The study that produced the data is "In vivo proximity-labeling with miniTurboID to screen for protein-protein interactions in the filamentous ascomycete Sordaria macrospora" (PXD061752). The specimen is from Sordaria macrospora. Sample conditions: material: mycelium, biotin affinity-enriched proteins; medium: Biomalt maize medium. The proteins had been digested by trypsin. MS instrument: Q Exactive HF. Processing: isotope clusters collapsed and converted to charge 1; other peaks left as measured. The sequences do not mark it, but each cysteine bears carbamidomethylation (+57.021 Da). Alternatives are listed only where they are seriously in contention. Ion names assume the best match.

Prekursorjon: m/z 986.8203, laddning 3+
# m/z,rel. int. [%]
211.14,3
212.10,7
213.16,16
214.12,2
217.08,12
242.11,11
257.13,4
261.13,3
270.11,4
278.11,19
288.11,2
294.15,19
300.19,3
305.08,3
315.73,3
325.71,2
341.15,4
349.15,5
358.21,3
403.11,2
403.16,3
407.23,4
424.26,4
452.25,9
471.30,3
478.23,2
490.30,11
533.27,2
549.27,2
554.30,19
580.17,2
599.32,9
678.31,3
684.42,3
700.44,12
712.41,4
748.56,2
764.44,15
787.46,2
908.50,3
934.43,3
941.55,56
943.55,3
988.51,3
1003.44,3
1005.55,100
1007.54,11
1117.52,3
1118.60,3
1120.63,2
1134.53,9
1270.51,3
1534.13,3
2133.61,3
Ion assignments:
  294.15 y2
  407.23 y3
  554.30 y4
  764.44 y6
  908.50 y8
  1005.55 y9
  213.16 b2
  300.19 b3
  934.43 b8
  1134.53 b10
  490.30 y4-CH4SO
  700.44 y6-CH4SO
  941.55 y9-CH4SO
  988.51 y9-NH3
  1003.44 b9-H2O
  1117.52 b10-NH3
  211.14 internal IP
  214.12 internal AAA
  217.08 internal SE
  242.11 internal PGS
  257.13 internal NAA
  261.13 internal IM[Oxidation]
  278.11 internal YN
  349.15 internal YNA
  358.21 internal PIF
  452.25 internal PGSPI
  471.30 internal PIFI
  478.23 internal SLYN
  599.32 internal PGSPIF
Best hit: VLSEDNFESLYNAAASEIPGSPIFIM[Oxidation]K (90%)
Modifications: oxidation on M26 | Matched intensity: 81% | Cleavages seen: 10 of 26 | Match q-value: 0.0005 | Protein: Biotin carboxylase (SMACR_09567, A0A8S8ZG96) | Residues: 257-283 | Neutral mass: 2957.439 Da | Stretches of unproven order: V1-L2, E4-E8, S9-L10, Y11-I18, G20-S21, P22-I23, M26-K27